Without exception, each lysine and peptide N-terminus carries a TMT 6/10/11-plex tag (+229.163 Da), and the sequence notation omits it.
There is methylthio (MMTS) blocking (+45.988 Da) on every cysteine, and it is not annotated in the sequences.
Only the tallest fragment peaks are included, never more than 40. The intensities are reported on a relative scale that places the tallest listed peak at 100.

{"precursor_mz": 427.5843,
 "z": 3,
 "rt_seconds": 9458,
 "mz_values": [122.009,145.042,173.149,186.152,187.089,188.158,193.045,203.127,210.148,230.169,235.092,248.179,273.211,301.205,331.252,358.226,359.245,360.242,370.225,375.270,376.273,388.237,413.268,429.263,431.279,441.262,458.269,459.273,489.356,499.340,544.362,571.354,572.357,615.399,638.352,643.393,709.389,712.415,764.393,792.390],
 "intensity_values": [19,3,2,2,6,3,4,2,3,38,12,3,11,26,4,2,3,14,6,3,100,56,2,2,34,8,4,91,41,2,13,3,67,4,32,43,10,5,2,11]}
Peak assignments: 376.27 y1+, 489.36 y2+, 638.35 y3+, 709.39 y4+, 301.21 b1+, 388.24 b2+, 459.27 b3+, 572.36 b4+, 643.39 b5+, 792.39 b6+, 359.25 y1-NH3+, 370.23 b2-H2O+, 441.26 b3-H2O+, 273.21 a1+, 360.24 a2+, 431.28 a3+, 544.36 a4+, 615.40 a5+, 764.39 a6+, 230.17 whole tag
Top hit: ASALACLK, probability 0.99
PTMs: only the fixed ones
Bonds covered: 7 of 7
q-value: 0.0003
Observed mass: 1279.731 Da
Residues whose order the peaks leave open: none

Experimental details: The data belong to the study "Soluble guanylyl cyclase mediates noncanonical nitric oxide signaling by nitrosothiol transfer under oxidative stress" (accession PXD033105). Organisms in this study: Mus musculus and Rattus norvegicus. The peptides come from proteins digested with trypsin. The experiment used Q Exactive HF as its mass spectrometer.